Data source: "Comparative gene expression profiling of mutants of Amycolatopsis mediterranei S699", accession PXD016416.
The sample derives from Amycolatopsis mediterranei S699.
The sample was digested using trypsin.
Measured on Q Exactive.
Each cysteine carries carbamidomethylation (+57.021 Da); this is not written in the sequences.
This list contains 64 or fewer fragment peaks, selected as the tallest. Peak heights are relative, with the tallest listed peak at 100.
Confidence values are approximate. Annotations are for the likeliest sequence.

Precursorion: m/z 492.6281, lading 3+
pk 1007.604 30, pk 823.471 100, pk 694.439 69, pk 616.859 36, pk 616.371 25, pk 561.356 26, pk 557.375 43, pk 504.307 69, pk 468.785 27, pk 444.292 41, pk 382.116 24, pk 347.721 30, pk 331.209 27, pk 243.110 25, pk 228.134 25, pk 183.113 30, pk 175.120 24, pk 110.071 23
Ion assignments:
| m/z | ion |
|---|---|
| 175.120 | y1 |
| 331.209 | y3 |
| 444.292 | y4 |
| 557.375 | y5 |
| 694.439 | y6 |
| 347.721 | y6++ |
| 823.471 | y7 |
| 468.785 | y8++ |
| 1007.604 | y9 |
| 504.307 | y9++ |
| 228.134 | b2 |
| 616.371 | y11-NH3++ |
| 243.110 | NQ internal |
| 110.071 | imm. H |
Proposed peptides:
1. LNQLALEHLLGVR (very high)
Modified residues: none | Elemental formula: C66H114N20O18 | Theoretical neutral mass: 1474.8620 Da | Mass error: +0.3 ppm | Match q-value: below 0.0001 | Source protein: Xylose isomerase (xylA, A0A9R0P394)